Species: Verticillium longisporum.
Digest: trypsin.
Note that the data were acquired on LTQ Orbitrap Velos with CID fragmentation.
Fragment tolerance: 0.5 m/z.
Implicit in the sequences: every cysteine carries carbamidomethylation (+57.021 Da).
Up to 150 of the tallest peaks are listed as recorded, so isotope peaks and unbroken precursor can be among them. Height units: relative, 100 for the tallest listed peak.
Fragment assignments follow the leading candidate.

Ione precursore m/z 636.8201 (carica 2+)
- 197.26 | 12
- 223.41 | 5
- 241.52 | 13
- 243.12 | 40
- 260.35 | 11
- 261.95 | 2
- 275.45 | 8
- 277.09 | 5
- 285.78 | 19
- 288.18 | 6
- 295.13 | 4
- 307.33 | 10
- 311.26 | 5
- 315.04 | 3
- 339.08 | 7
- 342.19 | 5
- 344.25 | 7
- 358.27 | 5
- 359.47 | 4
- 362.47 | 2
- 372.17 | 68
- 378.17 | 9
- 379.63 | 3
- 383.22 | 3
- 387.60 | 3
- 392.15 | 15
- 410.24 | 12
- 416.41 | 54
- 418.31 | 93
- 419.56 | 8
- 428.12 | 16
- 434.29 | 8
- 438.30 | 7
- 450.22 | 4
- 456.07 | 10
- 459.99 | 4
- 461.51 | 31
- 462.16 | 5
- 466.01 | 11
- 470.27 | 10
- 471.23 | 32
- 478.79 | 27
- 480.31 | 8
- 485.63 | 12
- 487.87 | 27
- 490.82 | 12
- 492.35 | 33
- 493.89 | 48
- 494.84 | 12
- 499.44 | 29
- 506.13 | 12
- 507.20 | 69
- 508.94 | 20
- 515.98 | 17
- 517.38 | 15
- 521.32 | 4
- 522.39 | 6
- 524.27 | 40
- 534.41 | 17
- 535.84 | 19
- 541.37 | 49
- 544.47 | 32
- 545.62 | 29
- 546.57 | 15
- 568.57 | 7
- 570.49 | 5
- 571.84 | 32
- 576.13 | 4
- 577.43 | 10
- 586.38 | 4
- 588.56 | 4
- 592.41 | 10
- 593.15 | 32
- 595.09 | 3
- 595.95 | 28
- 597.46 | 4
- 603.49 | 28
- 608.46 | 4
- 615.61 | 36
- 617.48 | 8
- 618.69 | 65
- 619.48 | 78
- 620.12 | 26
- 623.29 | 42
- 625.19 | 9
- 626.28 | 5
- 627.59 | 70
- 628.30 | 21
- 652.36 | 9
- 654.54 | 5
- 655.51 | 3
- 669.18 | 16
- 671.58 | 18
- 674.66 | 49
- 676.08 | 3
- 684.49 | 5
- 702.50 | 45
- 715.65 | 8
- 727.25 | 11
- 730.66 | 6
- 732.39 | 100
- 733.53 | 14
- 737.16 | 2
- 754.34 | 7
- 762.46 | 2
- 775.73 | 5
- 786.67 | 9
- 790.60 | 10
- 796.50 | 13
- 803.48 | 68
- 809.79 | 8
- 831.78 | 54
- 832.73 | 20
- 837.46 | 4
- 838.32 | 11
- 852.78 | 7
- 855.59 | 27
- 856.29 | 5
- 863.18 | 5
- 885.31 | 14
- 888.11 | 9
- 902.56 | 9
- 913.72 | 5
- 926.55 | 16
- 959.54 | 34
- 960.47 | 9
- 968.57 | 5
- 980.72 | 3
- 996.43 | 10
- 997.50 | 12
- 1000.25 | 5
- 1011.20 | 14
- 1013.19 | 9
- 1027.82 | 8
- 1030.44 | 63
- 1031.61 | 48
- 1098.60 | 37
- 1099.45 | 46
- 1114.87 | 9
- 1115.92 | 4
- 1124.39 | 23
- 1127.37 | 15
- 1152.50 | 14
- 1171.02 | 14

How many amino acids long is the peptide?
Length: 11 residues.

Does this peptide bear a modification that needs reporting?
None.

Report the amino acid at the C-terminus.
R (arginine).

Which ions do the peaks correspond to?
| m/z | ion |
|---|---|
| 418.31 | y_3 |
| 603.49 | y_5 |
| 732.39 | y_6 |
| 416.41 | y_7 2+ |
| 959.54 | y_8 |
| 480.31 | y_8 2+ |
| 1030.44 | y_9 |
| 515.98 | y_9 2+ |
| 243.12 | b_2 |
| 541.37 | b_5 |
| 855.59 | b_8 |
| 1098.60 | b_10 |
| 344.25 | y_2-NH3 |
| 586.38 | y_5-NH3 |
| 652.36 | b_6-H2O |
| 837.46 | b_8-H2O |
| 627.59 | parent-H2O 2+ |
| 733.53 | y_6 iso1 |
| 960.47 | y_8 iso1 |
| 1031.61 | y_9 iso1 |

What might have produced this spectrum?
LEAQVEGQGWR (0.99)

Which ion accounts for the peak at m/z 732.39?
Ion: y_6. m/z: 732.39. Corresponds to the last 6 residues (EGQGWR), charge 1+.